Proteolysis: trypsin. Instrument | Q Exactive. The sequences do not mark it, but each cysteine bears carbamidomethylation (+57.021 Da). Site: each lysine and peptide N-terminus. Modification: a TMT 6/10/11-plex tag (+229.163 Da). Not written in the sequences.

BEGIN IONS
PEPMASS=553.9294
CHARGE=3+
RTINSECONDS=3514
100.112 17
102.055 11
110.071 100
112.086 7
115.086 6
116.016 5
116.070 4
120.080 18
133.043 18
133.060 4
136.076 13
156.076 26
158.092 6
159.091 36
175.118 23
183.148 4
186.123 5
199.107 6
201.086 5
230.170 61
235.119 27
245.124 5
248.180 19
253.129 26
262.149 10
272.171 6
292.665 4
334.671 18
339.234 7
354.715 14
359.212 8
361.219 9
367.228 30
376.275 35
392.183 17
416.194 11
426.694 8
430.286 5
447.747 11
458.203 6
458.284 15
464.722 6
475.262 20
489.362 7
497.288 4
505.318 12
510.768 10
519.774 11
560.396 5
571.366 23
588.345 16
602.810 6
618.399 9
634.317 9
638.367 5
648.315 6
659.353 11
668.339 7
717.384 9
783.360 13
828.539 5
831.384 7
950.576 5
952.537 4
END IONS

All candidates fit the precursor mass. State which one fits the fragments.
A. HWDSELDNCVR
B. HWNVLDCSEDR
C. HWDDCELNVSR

C

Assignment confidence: very high
Peak annotations: y1 175.118, y2 262.149, y3 361.219, y4 475.262, y5 588.345, y6 717.384, b1 367.228, b3 668.339, b3++ 334.671, b4 783.360, b4++ 392.183, y1-NH3 158.092, y2-NH3 245.124, a1 339.234, E immonium 102.055, H immonium 110.071, R-NH3 immonium 112.086, C(cam) immonium 133.043, W immonium 159.091, tag ion 230.170